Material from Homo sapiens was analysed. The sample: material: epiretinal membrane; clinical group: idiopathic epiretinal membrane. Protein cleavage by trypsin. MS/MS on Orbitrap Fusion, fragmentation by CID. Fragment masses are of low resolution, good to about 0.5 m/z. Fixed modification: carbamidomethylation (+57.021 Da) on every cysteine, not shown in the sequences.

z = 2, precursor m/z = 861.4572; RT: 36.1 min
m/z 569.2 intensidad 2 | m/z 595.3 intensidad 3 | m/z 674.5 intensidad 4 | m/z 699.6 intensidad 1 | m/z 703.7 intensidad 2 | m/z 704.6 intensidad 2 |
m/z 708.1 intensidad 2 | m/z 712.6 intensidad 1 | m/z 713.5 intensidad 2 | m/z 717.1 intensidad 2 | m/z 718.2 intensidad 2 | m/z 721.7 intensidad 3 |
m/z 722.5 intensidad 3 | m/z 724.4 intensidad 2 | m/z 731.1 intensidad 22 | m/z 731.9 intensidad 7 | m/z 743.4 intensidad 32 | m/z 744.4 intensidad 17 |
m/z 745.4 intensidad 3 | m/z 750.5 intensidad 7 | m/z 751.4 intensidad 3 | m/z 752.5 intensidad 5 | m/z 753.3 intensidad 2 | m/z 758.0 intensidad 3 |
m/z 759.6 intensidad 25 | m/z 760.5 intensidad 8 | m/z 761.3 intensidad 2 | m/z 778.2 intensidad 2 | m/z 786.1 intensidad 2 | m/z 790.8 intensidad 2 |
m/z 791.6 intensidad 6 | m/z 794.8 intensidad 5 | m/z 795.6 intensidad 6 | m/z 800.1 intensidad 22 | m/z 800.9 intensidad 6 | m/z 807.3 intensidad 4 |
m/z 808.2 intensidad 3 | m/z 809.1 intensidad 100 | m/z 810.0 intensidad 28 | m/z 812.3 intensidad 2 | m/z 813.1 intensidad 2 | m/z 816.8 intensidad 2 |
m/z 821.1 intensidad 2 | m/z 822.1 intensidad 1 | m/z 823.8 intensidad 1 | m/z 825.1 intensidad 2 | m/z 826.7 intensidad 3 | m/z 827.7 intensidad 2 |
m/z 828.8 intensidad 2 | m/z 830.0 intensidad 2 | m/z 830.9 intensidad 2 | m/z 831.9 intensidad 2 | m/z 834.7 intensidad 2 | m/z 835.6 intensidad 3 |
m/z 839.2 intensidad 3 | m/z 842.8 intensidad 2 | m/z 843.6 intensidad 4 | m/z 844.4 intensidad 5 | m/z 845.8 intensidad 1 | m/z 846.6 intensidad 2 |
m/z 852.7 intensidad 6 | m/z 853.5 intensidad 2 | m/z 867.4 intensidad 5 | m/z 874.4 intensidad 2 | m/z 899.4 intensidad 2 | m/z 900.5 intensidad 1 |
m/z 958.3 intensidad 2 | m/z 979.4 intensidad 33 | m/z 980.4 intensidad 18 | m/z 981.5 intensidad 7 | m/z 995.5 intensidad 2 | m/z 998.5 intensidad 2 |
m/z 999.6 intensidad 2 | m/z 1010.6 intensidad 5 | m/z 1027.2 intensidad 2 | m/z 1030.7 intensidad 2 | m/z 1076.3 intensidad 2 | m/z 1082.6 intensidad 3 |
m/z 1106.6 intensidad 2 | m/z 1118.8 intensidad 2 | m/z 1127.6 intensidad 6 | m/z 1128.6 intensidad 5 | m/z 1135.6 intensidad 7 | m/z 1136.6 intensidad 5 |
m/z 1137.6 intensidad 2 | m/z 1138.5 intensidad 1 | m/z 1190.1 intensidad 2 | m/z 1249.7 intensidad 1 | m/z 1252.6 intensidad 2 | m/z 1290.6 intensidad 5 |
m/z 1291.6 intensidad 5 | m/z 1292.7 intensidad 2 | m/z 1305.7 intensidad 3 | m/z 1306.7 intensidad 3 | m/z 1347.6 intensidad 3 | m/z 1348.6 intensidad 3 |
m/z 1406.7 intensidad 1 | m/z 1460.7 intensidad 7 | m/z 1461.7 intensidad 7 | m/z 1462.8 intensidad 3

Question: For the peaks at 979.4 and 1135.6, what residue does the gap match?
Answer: For a gap of 156.2, the match is arginine (R), with residue mass 156.1.

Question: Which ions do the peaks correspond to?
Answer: 595.3 y6, 979.4 y10, 1135.6 y11, 1305.7 y13, 743.4 b7, 998.5 b10, 1127.6 b11, 1290.6 b12, 1347.6 b13, 1460.7 b14, 731.1 b14++, 759.6 b15++, 809.1 b16++, 807.3 y8-H2O, 800.1 b16-H2O++, 744.4 b7 isotope, 808.2 y8-H2O isotope, 980.4 y10 isotope, 999.6 b10 isotope, 1128.6 b11 isotope, 1136.6 y11 isotope, 1306.7 y13 isotope, 1461.7 b14 isotope

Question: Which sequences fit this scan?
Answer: TTLTGLRPGTEYGIGVS, 99%

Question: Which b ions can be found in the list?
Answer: b7, b10, b11, b12, b13, b14, b15 and b16.

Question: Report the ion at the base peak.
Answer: For m/z 809.1, the assignment is b16++: the first 16 residues (TTLTGLRPGTEYGIGV), charge 2+.

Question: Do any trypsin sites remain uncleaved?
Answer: No missed sites.